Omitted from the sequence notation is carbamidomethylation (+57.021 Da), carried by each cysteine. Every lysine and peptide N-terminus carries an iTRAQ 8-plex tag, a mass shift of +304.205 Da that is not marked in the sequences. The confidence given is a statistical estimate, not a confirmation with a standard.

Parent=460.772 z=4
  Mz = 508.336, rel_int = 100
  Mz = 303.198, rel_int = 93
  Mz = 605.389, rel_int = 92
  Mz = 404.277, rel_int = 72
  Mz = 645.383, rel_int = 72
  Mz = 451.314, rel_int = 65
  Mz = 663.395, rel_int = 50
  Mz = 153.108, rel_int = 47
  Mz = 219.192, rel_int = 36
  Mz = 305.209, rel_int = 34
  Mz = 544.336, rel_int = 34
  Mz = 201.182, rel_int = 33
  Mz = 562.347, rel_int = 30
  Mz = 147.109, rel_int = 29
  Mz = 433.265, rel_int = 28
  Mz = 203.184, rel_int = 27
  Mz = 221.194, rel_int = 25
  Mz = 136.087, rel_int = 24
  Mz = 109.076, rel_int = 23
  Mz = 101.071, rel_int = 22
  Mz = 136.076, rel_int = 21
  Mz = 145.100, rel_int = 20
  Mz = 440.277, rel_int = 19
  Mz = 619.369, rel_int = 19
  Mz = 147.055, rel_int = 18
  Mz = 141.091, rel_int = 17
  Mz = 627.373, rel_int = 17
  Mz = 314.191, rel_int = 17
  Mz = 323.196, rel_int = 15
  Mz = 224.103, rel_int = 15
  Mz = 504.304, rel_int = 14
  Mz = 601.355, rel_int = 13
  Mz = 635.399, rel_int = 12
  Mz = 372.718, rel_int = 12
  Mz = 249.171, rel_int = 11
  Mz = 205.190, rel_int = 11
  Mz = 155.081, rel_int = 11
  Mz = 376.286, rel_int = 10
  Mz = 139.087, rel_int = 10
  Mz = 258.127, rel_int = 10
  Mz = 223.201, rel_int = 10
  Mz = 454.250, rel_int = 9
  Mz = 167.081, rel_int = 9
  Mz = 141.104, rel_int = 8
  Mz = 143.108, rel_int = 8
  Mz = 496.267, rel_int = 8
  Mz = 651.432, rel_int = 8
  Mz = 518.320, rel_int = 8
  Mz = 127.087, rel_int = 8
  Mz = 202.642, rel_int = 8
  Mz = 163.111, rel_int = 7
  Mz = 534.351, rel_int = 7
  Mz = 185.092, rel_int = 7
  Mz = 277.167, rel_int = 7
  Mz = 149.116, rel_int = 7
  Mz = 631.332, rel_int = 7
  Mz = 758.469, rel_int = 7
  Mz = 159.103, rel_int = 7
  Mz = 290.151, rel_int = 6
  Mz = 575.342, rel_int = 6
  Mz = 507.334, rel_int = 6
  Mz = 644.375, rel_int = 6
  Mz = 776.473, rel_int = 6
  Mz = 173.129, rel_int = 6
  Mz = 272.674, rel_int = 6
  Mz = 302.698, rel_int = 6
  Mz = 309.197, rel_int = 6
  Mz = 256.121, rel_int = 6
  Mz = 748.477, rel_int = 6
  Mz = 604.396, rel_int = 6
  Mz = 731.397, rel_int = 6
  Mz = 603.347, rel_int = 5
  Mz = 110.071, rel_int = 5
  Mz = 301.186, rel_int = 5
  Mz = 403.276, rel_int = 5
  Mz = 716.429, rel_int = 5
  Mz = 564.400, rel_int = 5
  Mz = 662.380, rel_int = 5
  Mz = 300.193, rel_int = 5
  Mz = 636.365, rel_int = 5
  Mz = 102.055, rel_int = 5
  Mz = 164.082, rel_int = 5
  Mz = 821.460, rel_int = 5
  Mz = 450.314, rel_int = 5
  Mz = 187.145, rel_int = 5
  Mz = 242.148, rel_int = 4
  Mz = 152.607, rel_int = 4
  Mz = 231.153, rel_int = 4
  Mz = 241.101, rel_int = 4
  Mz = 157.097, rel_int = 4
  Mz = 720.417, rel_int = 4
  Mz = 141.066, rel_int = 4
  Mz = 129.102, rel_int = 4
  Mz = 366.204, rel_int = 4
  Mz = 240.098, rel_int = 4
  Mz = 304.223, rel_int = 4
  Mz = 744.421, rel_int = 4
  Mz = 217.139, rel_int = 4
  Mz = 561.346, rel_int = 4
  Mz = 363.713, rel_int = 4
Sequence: QAASSLQQASLK (confidence 90%)
Modified residues: only the fixed ones | Molecular formula: C65[13C]14H138N22[15N]2O25 | Calculated monoisotopic mass: 1839.0675 Da | Bonds covered: 7 of 11 | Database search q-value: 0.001 | Measured neutral mass: 1839.059 Da | Order taken from the database: S5-A9
Peak identities: 101.071 = immonium Q, 305.209 = tag ion, 433.265 = b1, 451.314 = y1, 504.304 = b2, 564.400 = y2, 575.342 = b3, 651.432 = y3, 662.380 = b4, 731.397 = b5-H2O

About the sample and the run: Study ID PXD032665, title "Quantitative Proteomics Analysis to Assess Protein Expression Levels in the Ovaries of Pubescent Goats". The specimen is from Capra hircus. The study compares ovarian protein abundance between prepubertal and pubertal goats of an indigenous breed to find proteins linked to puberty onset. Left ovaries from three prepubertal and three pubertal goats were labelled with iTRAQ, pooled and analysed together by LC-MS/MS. Sample conditions: strain: Anhui white goat; material: ovary; itraq mix: prepubertal and pubertal ovaries. The sample was digested using trypsin. Note that the instrument was Q Exactive HF.